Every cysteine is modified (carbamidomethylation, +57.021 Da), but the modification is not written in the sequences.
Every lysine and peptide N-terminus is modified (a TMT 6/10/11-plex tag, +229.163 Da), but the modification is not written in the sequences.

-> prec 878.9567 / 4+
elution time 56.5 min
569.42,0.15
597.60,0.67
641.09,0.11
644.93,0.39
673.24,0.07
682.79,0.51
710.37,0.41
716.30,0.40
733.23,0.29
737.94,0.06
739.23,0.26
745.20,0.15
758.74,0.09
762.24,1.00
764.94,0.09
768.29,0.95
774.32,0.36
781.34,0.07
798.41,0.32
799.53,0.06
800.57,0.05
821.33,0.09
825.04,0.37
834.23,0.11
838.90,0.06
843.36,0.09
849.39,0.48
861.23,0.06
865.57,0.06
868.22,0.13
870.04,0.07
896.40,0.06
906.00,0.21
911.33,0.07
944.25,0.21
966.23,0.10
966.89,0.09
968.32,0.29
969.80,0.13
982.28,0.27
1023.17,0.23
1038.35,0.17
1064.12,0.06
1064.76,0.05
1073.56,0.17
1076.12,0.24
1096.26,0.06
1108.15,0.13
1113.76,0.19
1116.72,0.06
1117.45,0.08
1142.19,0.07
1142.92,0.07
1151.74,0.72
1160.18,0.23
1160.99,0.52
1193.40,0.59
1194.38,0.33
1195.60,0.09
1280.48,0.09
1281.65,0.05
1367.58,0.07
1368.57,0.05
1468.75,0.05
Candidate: QRQPPGTQQSHSSPGEITSSPQGLDNPALLR
P(correct): 0.99
Modified residues: only the fixed ones; Formula: C145[13C]4H243N46[15N]O51; Precursor mass error: +0.2 ppm; Intensity explained: 43%; Bond coverage: 16 of 30; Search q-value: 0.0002; Source protein: Protein DDI1 homolog 2 (DDI2, Q5TDH0); Stretches of unproven order: Q1-P4, P5-H11, P14-E16, P27-A28
Assignments:
y5: 569.42
y7: 798.41
y8: 911.33
y9: 968.32
y10: 1096.26
y11: 1193.40
y12: 1280.48
y13: 1367.58
y14: 1468.75
b4: 739.23
b11(2+): 737.94
b13(2+): 825.04
b16(2+): 966.23
b17(2+): 1023.17
b18(2+): 1073.56
b18(3+): 716.30
b19(3+): 745.20
b20(2+): 1160.99
b20(3+): 774.32
b24(3+): 906.00
b25(3+): 944.25
b26(3+): 982.28
b28(3+): 1038.35
b30(3+): 1113.76
b23(3+) or y25-H2O(3+): 868.22
y7+i: 799.53
y11+i: 1194.38
y12+i: 1281.65
y13+i: 1368.57

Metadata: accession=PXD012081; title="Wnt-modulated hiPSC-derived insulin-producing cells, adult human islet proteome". The biological source of the sample is Homo sapiens. Experimental condition: run type: fraction series; material: hiPSC-derived pancreatic endocrine cells and adult pancreatic islets (mixed in TMT pool); extract: basic pH reversed-phase peptide fraction. enzyme=trypsin. Precursors were fragmented using CID; instrument: Orbitrap Fusion. Expect fragment mass errors of up to 0.5 m/z.